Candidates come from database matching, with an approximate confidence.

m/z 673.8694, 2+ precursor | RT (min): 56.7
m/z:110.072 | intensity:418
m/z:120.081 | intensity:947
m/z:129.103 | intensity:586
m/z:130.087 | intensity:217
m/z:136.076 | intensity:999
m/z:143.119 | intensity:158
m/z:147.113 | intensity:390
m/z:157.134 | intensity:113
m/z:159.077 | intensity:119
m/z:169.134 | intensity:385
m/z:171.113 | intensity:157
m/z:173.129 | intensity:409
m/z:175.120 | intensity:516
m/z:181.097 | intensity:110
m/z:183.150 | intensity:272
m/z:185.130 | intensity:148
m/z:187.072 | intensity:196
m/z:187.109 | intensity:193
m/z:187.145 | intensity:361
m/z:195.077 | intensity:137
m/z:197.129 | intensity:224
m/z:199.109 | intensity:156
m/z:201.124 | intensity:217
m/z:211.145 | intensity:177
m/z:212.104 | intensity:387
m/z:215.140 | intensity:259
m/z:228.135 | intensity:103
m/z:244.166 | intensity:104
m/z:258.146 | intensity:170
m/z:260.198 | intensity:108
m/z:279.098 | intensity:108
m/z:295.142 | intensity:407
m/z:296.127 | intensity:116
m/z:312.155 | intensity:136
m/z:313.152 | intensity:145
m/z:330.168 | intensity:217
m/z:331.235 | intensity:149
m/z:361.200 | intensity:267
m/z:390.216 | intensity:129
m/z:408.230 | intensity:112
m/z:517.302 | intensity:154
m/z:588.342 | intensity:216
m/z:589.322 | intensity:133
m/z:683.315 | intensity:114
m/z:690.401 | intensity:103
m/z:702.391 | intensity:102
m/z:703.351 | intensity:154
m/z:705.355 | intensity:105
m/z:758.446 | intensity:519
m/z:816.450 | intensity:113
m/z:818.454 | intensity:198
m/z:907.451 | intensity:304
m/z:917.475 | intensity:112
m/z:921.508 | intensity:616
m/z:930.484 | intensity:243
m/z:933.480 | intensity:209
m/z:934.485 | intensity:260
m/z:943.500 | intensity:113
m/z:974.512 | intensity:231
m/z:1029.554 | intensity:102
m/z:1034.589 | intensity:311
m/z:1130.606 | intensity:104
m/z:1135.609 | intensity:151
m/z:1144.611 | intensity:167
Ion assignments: 147.113 y1 +K, 260.198 y2 +L, 331.235 y3 +A, 517.302 y5 +AD, 588.342 y6 +A, 758.446 y8 +GL, 921.508 y9 +Y, 1034.589 y10 +L, 212.104 b2 +NP, 313.152 b3 +T, 129.103 y1-H2O, 130.087 y1-NH3, 195.077 b2-NH3, 295.142 b3-H2O, 296.127 b3-NH3, 408.230 b4-H2O, 136.076 Y immonium
Ranked matches:
- NPTLYGLAADALK [0.99]
Chemical formula: C61H99N15O19
Precursor mass error: +0.1 ppm
Share of listed intensity explained: 36%
Order taken from the database: N1-P2, G6-L7, A9-D10

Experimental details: Digestion protease: trypsin. MS/MS fragmentation: HCD.